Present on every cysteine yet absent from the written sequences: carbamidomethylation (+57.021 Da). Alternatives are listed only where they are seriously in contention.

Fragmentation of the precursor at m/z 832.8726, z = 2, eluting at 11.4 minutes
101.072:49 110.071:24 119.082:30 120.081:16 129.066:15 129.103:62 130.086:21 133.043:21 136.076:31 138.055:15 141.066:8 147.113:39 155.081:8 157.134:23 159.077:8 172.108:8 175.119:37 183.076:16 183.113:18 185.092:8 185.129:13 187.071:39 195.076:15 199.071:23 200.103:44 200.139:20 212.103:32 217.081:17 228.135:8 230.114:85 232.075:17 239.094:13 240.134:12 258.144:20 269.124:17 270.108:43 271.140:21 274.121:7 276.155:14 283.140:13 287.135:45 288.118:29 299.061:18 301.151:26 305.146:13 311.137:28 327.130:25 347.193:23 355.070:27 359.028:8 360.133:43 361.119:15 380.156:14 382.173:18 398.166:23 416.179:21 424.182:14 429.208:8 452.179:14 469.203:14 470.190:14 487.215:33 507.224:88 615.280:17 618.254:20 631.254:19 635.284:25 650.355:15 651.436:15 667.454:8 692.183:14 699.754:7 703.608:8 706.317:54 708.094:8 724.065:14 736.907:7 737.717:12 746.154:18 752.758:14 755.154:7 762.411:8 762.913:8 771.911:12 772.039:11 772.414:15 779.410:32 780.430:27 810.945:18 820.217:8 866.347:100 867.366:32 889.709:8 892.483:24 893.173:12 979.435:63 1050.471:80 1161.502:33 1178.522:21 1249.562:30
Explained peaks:
- 147.113: y1
- 276.155: y2
- 347.193: y3
- 507.224: y4
- 635.284: y5
- 706.317: y6
- 866.347: y7
- 979.435: y8
- 1050.471: y9
- 1178.522: y10
- 1249.562: y11
- 187.071: b2
- 288.118: b3
- 416.179: b4
- 487.215: b5
- 615.280: b6
- 129.103: y1-H2O
- 130.086: y1-NH3
- 258.144: y2-H2O
- 618.254: y5-NH3
- 1161.502: y10-NH3
- 270.108: b3-H2O
- 398.166: b4-H2O
- 469.203: b5-H2O
- 470.190: b5-NH3
- 159.077: a2
- 271.140: int(AQA)
- 283.140: int(TQA-H2O)
- 301.151: int(TQA)
- 360.133: int(CAQ)
- 361.119: int(CAE)
- 429.208: int(TQAQ)
- 101.072: imm. Q
- 133.043: imm. C(cam)
Best hit: ADTQAQALCAQCAEK
Match probability: 0.99
Mods: only the fixed ones
Elemental formula: C65H109N21O26S2
Intensity explained: 49%
Protein match: Ras and Rab interactor 3 (RIN3, Q8TB24)
Species: Homo sapiens
Order taken from the database: A1-D2

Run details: Taxonomy: Homo sapiens. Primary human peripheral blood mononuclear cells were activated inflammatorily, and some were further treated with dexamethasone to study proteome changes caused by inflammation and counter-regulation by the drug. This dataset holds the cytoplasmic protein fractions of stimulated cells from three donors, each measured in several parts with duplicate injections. Experimental condition: material: peripheral blood mononuclear cells; treatment: inflammatory stimulation; extract: cytoplasmic protein fraction; method: Q Exactive, shotgun LC-MS/MS. Enzymatic digestion was performed using trypsin. Precursor fragmentation: HCD.